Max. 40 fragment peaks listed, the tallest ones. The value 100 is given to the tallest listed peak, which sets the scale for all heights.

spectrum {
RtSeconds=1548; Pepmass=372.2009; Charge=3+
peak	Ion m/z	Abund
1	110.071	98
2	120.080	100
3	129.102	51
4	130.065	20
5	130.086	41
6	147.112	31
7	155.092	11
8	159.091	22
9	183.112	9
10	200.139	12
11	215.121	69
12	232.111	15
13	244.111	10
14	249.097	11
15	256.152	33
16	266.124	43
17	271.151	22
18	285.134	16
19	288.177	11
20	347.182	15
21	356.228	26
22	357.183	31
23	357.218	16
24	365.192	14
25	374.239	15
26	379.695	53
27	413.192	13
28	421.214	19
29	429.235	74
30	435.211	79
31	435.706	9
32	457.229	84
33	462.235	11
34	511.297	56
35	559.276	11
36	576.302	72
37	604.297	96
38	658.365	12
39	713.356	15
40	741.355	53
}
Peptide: RGGWFHQVK
Confidence: firm, 99%
Molecular formula: C52H75N17O11; Bond coverage: 6 of 8; Residues the ladder does not order: R1-G3
Fragment matches:
m/z 147.112: y_1 +K
m/z 374.239: y_3 +QV
m/z 511.297: y_4 +H
m/z 256.152: y_4^2+
m/z 658.365: y_5 +F
m/z 271.151: b_3 +RGG
m/z 457.229: b_4 +W
m/z 604.297: b_5 +F
m/z 741.355: b_6 +H
m/z 435.211: b_7^2+ +Q
m/z 129.102: y_1-H2O
m/z 130.086: y_1-NH3
m/z 356.228: y_3-H2O
m/z 429.235: a_4
m/z 576.302: a_5
m/z 713.356: a_6
m/z 266.124: internal HQ
m/z 285.134: internal FH
m/z 365.192: internal HQV
m/z 413.192: internal FHQ
m/z 110.071: imm. H
m/z 120.080: imm. F
m/z 159.091: imm. W

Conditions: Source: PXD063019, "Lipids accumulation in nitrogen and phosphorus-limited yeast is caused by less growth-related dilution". The study covers Yarrowia lipolytica and Rhodotorula toruloides. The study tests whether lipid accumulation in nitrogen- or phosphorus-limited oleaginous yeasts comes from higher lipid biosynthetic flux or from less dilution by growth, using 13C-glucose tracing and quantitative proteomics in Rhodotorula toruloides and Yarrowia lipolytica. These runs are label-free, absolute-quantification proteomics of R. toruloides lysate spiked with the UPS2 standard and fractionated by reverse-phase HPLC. Conditions of this sample: strain: IFO0880; material: cells; method: label-free data-dependent acquisition, Orbitrap Fusion Lumos. Peptides were produced with trypsin as the protease. Fragmentation used: HCD.